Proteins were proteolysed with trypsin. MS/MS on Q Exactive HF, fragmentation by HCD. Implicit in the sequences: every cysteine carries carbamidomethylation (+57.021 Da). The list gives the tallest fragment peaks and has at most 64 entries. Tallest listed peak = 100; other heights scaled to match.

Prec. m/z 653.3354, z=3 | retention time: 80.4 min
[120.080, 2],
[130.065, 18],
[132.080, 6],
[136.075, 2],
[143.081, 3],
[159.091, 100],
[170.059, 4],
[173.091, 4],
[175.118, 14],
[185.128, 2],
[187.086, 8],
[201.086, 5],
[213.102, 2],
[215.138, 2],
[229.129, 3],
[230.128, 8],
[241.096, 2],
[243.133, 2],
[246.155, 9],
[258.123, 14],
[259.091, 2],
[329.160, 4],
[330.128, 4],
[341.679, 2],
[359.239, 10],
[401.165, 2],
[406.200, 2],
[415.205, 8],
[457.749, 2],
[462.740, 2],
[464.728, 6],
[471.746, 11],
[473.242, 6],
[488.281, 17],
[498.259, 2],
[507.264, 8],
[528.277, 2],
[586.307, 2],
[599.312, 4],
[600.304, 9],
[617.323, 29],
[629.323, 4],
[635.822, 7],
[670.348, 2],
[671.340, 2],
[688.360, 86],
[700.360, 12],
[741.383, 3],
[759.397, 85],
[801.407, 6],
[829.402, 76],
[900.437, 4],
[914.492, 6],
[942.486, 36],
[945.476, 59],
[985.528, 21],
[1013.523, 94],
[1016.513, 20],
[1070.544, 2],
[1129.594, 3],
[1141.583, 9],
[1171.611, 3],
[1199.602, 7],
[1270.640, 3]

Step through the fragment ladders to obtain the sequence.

Precursor neutral mass is 1956.984 Da (m/z 653.3354, charge state 3+).

Reading from the C-terminal end, the y series starts at water plus a proton (19.018):
y1 175.118: +156.100 = R
y2 246.155: +71.037 = A
y3 359.239: +113.084 = L/I
y4 488.281: +129.042 = E
y5 617.323: +129.042 = E
y6 688.360: +71.037 = A
y7 759.397: +71.037 = A
y8 945.476: +186.079 = W
y9 1016.513: +71.037 = A
y10 1129.594: +113.081 = L/I
Subtract the last y ion from the whole peptide (MH+): 828.40 = a gap that this step does not resolve

Take a proton (1.007) as the start and read the b series from the N-terminus:
b? 528.277: +527.270 = a gap that this step does not resolve
b? 629.323: +101.046 = T
b? 700.360: +71.037 = A
b? 829.402: +129.042 = E
b? 942.486: +113.084 = L/I
b? 1013.523: +71.037 = A
b? 1199.602: +186.079 = W
b? 1270.640: +71.038 = A

So far the sequence reads [527.270]TAELAWAAEELAR, with masses in place of the unread parts. Read L as L or I.

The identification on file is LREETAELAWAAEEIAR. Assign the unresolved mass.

527.270 = LREE (calculated 527.270)
Whole peptide: calculated 1956.991 Da, measured 1956.984.

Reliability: 99%
What each peak is: 143.08 is int AA, 159.09 is W immonium, 173.09 is int TA, 175.12 is y1, 185.13 is int LA, 201.09 is int AE, 215.14 is int EL-28, 229.13 is y2-17, 230.13 is int AW-28, 243.13 is int EL, 246.16 is y2, 258.12 is int AW, 259.09 is int EE, 329.16 is int AWA, 330.13 is int AEE, 341.68 is b6-18^2+, 359.24 is y3, 401.17 is int AAEE, 406.20 is b7-18^2+, 415.21 is b7^2+, 462.74 is b8-18^2+, 464.73 is y8-17^2+, 471.75 is b8^2+, 473.24 is y8^2+, 488.28 is y4, 498.26 is b9-18^2+, 507.26 is b9^2+, 528.28 is b4, 599.31 is y5-18, 600.30 is b10^2+, 617.32 is y5, 629.32 is b5, 635.82 is b11^2+, 670.35 is y6-18, 671.34 is b12^2+, 688.36 is y6, 700.36 is b6, 741.38 is y7-18, 759.40 is y7, 801.41 is a7, 829.40 is b7, 914.49 is a8, 942.49 is b8, 945.48 is y8, 985.53 is a9, 1013.52 is b9, 1016.51 is y9, 1129.59 is y10, 1171.61 is a10, 1199.60 is b10, 1270.64 is b11